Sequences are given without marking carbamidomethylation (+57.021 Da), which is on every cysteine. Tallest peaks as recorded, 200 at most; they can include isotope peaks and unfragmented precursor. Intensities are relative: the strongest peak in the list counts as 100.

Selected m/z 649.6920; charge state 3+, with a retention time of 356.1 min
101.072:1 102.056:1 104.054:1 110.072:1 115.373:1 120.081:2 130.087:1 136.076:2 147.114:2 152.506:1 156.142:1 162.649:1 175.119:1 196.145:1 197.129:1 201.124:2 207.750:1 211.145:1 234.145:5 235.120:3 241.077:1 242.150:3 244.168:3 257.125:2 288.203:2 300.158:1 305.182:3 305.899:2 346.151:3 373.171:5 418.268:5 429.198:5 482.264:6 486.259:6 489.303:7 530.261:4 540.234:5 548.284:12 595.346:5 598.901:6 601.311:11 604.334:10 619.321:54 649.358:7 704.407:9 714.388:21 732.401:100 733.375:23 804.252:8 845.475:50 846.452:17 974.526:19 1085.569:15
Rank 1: HPEALALLQQIEDALASK, 0.99
Modified residues: none; Elemental formula: C86H143N23O28; Cleavages seen: 14 of 17; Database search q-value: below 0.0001; Neutral mass: 1946.054 Da; Order not shown by the fragments: H1-P2, E3-L5
Ion assignments: 147.114 (y1+); 234.145 (y2+); 305.182 (y3+); 418.268 (y4+); 489.303 (y5+); 604.334 (y6+); 733.375 (y7+); 846.452 (y8+); 974.526 (y9+); 235.120 (b2+); 548.284 (b5+); 619.321 (b6+); 732.401 (b7+); 845.475 (b8+); 130.087 (y1-NH3+); 201.124 (y4-NH3++); 1085.569 (y10-NH3+); 346.151 (b3-H2O+); 601.311 (b6-H2O+); 714.388 (b7-H2O+); 704.407 (a7+); 242.150 (internal-LQ); 257.125 (internal-QQ); 300.158 (internal-DAL); 429.198 (internal-IEDA); 482.264 (internal-PEALA); 595.346 (internal-PEALAL); 101.072 (imm. Q); 102.056 (imm. E); 110.072 (imm. H)

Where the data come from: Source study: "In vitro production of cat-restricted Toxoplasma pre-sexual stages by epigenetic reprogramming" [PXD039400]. Species in the dataset: Homo sapiens and Toxoplasma gondii RH. Conditions of this sample: strain: RH AP2XII-1 mAID / AP2XI-2 mAID; material: infected human foreskin fibroblast cells; genotype: AP2XII-1 and AP2XI-2 conditional double knockdown (auxin-inducible degron); treatment: indole-3-acetic acid (AP2 depletion); time: 48 h; medium: DMEM with 10% fetal bovine serum. The digesting enzyme was trypsin. Acquisition was done on Q Exactive HF.